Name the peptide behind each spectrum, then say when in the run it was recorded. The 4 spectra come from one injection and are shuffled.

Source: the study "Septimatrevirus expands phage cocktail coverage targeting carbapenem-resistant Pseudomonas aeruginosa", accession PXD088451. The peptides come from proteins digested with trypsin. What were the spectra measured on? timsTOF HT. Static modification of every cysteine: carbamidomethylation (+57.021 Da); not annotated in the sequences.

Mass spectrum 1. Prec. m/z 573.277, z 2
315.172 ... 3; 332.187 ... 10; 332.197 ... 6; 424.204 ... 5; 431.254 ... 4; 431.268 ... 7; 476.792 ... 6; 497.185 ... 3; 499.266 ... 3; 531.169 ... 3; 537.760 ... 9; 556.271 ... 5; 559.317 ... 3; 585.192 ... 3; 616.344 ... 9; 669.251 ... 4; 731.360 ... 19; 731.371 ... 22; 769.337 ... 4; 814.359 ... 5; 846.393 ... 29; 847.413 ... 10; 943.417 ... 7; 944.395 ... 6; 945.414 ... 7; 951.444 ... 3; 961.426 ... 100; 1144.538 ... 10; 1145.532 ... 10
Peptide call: AIDDN(+0.98)GQVGQK
Confidence in the match: 99%
Assignments: 961.426 -> y9, 846.393 -> y8, 731.371 -> y7, 537.760 -> y10++, 616.344 -> y6, 943.417 -> y9-H2O, 944.395 -> y9-NH3, 332.197 -> y3, 814.359 -> b8, 559.317 -> y5, 315.172 -> y3-NH3
Elution time: 25.4 minutes

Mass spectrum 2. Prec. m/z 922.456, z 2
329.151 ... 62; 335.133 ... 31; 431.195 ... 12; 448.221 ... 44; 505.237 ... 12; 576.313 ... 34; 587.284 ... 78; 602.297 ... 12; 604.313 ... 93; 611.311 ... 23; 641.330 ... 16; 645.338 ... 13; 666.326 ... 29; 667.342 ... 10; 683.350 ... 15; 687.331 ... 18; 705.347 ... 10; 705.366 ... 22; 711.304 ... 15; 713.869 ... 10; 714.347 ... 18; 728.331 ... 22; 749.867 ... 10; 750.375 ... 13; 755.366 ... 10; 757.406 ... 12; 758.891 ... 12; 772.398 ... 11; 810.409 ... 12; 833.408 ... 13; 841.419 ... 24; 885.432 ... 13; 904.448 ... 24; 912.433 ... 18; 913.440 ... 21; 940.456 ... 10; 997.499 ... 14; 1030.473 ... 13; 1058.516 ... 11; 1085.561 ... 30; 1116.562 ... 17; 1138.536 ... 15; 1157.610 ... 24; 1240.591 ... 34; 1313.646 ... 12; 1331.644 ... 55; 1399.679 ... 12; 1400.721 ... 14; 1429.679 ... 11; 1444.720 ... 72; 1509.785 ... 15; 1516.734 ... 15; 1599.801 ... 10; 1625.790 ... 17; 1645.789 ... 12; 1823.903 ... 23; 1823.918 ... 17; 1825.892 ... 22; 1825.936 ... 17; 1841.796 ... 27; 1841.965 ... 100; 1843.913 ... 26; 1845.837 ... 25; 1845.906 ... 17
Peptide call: GNYIGVTQANGQQLAFY
Confidence in the match: 99%
Assignments: 604.313 -> b6, 587.284 -> b6-NH3, 1444.720 -> b14, 329.151 -> y2, 1331.644 -> b13, 448.221 -> b4, 1240.591 -> y11, 576.313 -> a6, 335.133 -> b3, 904.448 -> b9, 705.366 -> b7, 913.440 -> prec-H2O++, 641.330 -> y5, 1509.785 -> y14, 833.408 -> b8, 1645.789 -> b16-NH3, 431.195 -> b4-NH3, 505.237 -> b5, 1313.646 -> b13-H2O, 940.456 -> y8
Elution time: 77.4 minutes

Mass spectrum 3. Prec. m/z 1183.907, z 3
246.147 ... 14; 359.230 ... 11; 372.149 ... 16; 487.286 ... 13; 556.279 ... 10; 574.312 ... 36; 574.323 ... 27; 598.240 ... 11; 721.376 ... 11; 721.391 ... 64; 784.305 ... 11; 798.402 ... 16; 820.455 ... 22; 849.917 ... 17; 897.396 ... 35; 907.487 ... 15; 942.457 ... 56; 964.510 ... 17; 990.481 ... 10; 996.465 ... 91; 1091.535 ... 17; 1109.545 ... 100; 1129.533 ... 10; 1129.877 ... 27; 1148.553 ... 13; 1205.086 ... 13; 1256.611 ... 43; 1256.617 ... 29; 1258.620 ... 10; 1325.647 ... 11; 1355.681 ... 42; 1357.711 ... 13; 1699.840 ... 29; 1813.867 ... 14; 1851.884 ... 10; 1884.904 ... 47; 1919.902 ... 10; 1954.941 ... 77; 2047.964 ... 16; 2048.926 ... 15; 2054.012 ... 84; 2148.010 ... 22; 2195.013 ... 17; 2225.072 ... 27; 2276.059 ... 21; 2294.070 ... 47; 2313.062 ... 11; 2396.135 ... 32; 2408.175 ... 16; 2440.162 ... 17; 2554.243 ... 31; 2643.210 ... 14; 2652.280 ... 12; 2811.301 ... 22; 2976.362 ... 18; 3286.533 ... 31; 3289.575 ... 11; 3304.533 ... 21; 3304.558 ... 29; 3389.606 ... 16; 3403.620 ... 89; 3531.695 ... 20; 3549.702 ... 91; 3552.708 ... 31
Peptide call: NQEPEDALVLFVEDVNAAVDGSTDGGSVFSQLVQ
Confidence in the match: 99%
Assignments: 1109.545 -> b10, 3549.702 -> prec, 996.465 -> b9, 3403.620 -> b33, 2054.012 -> b19, 1954.941 -> b18, 721.391 -> y6, 2294.070 -> y23, 1355.681 -> b12, 897.396 -> b8, 2396.135 -> b23-H2O, 3286.533 -> b32-H2O, 2554.243 -> y25, 3304.558 -> b32, 1256.617 -> b11, 574.323 -> y5, 2811.301 -> b28-H2O, 820.455 -> y7, 2276.059 -> y23-H2O, 2976.362 -> b29, 1091.535 -> b10-H2O, 964.510 -> y9, 2195.013 -> y22, 372.149 -> b3, 2047.964 -> y21-H2O, 907.487 -> y8, 2048.926 -> y21-NH3, 2643.210 -> b26, 246.147 -> y2, 487.286 -> y4, 784.305 -> b7, 359.230 -> y3, 598.240 -> b5, 3289.575 -> y32-H2O, 2313.062 -> b22, 1851.884 -> y19
Elution time: 105.0 minutes

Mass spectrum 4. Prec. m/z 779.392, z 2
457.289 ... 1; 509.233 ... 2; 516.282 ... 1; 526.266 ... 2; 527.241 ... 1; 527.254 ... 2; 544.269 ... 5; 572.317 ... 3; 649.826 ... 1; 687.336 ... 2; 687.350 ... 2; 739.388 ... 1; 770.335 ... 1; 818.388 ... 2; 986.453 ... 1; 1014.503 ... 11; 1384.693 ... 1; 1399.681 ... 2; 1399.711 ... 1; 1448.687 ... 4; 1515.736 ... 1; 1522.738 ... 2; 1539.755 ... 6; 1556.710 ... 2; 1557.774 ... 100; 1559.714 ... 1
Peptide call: TGTGNLPVMN(+0.98)DGKPR
Confidence in the match: 99%
Assignments: 1557.774 -> prec, 1014.503 -> y9, 544.269 -> b6, 572.317 -> y5, 687.336 -> y6, 526.266 -> b6-H2O, 818.388 -> y7, 457.289 -> y4, 1399.711 -> y13, 649.826 -> y12++, 527.241 -> b6-NH3, 986.453 -> b10
Elution time: 42.9 minutes